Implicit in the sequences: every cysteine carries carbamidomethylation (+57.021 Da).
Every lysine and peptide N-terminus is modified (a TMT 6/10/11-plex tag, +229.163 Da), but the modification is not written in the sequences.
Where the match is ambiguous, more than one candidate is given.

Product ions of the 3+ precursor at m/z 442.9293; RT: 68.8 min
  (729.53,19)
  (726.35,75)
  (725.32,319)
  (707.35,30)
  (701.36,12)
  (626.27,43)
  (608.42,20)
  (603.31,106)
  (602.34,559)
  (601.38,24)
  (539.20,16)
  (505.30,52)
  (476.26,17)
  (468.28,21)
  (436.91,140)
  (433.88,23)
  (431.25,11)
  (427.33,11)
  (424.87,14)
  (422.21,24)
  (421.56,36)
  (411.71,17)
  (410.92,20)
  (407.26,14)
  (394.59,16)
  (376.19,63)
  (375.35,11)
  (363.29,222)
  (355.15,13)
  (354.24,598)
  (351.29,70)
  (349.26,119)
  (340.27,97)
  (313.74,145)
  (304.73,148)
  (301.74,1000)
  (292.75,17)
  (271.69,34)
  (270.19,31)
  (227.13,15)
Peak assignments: y1 +K 376.19, y2 +E 505.30, y3 +P 602.34, y3^2 301.74, y4 +V 701.36, y4^2 351.29, b2 +TH 468.28, b3^2 +A 270.19, b4 +S 626.27, b4^2 313.74, b5 +V 725.32, b5^2 363.29, b4-H2O^2 304.73, b5-H2O 707.35, b5-H2O^2 354.24, parent-H2O^3 436.91, y3 13C 603.31, b5 13C 726.35
Shortlist:
1) THASVPEK, 99%
Modifications: only the fixed ones | Chemical formula: C53[13C]8H101N13[15N]2O17 | Calculated mass: 1325.7709 Da | Error: -3.6 ppm | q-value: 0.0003 | Source protein: Cystathionine gamma-lyase (Cth, P18757) | Protein's organism: Rattus norvegicus | Precursor neutral mass: 1325.766 Da | Cleavage: one end was not made by the enzyme

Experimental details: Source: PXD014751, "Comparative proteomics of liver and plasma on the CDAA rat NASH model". organism=Rattus norvegicus. Conditions of this sample: strain: Han Wistar (RjHan:WI); time: 12 weeks on diet; diet: CDAA and CSAA animals mixed in one TMT plex. Digest: trypsin. Note that the data were acquired on Orbitrap Fusion Lumos with CID fragmentation. Fragment tolerance: 0.5 m/z.